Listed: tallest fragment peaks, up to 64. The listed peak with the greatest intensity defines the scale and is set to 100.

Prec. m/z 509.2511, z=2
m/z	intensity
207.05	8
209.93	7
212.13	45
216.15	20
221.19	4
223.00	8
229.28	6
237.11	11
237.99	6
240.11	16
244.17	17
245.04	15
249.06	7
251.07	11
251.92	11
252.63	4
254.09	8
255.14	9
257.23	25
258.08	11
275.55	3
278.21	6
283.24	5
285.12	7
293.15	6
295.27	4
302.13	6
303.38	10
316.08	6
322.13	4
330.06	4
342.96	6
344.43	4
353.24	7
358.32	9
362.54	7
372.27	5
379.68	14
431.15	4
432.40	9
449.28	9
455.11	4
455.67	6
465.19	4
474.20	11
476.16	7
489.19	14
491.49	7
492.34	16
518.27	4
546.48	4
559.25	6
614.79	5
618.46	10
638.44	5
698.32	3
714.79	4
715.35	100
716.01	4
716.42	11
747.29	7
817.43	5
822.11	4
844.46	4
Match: SSKPEGEAGR
Match confidence: good, 95%
Precursor error: -1.0 ppm
Backbone bonds with an ion: 4 of 9
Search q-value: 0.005
Source protein: Signal-induced proliferation-associated 1-like protein 3 (SIPA1L3, O60292)
Position in protein: 307-316
Taxon: Homo sapiens
Precursor neutral mass: 1016.488 Da
Stretches of unproven order: S1-K3, E7-R10
Fragment matches:
207.05	8	?
209.93	7	?
212.13	45	?
216.15	20	?
221.19	4	?
223.00	8	?
229.28	6	?
237.11	11	?
237.99	6	?
240.11	16	?
244.17	17	?
245.04	15	?
249.06	7	?
251.07	11	?
251.92	11	?
252.63	4	?
254.09	8	?
255.14	9	?
257.23	25	?
258.08	11	?
275.55	3	?
278.21	6	?
283.24	5	?
285.12	7	?
293.15	6	?
295.27	4	?
302.13	6	?
303.38	10	y3 or b3
316.08	6	?
322.13	4	?
330.06	4	?
342.96	6	?
344.43	4	?
353.24	7	?
358.32	9	y7 2+ or b7 2+
362.54	7	?
372.27	5	?
379.68	14	?
431.15	4	?
432.40	9	y4
449.28	9	?
455.11	4	?
455.67	6	?
465.19	4	?
474.20	11	?
476.16	7	?
489.19	14	y5
491.49	7	?
492.34	16	?
518.27	4	?
546.48	4	?
559.25	6	?
614.79	5	?
618.46	10	y6
638.44	5	?
698.32	3	?
714.79	4	?
715.35	100	y7
716.01	4	?
716.42	11	?
747.29	7	?
817.43	5	?
822.11	4	?
844.46	4	?

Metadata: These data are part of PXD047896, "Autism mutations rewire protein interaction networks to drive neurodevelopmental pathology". Sample source (organism): Homo sapiens. Conditions of this sample: method: Orbitrap Fusion Lumos, label-free. The digesting enzyme was trypsin. The spectra were recorded with HCD fragmentation. The fragment scans are low resolution (about ±0.5 m/z).